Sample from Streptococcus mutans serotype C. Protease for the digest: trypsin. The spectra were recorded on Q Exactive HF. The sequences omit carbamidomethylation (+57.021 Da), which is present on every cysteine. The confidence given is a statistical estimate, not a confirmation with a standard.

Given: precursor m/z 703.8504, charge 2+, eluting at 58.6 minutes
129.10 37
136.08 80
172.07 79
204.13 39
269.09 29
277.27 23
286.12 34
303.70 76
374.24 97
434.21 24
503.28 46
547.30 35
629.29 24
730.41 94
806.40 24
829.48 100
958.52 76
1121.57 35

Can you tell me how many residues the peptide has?
Its length is 13 residues.

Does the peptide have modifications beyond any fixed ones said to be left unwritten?
No modification to report.

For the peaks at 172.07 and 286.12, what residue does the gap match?
Observed difference: 114.05. Matching residue: asparagine (N). Residue mass: 114.04.

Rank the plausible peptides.
NGNYEVNIEGLGK
Reliability: high

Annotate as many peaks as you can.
[(204.13, "y2"), (374.24, "y4"), (503.28, "y5"), (730.41, "y7"), (829.48, "y8"), (958.52, "y9"), (172.07, "b2"), (286.12, "b3"), (129.10, "y1-H2O"), (269.09, "b3-NH3"), (136.08, "immonium Y")]

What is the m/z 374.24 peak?
m/z 374.24: y4, the last 4 residues (GLGK), charge 1+.